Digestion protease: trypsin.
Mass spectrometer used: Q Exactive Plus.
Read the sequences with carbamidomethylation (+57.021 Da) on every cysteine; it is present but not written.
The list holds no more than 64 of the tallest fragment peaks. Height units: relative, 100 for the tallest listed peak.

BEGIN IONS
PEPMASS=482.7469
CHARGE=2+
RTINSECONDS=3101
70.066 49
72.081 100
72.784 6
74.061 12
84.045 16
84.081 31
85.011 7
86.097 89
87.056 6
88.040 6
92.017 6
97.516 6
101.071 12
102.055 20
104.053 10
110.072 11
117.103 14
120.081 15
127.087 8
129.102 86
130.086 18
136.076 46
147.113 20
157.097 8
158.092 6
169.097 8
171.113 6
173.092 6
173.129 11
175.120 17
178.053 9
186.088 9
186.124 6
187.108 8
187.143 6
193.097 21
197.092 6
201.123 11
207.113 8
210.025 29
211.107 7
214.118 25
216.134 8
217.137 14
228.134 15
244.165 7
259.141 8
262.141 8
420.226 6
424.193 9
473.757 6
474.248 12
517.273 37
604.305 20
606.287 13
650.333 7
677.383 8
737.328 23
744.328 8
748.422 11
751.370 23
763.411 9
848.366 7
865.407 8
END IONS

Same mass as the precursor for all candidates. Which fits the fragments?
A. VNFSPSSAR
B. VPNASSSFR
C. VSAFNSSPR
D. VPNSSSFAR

A fits best.

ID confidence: almost certain, 99%
Labelled peaks: y1 (175.120) | y4 (420.226) | y5 (517.273) | y5^2+ (259.141) | y6 (604.305) | y7 (751.370) | y8 (865.407) | b2 (214.118) | y1-NH3 (158.092) | b2-NH3 (197.092) | a2 (186.124) | immonium P (70.066) | immonium V (72.081) | immonium N (87.056) | immonium F (120.081)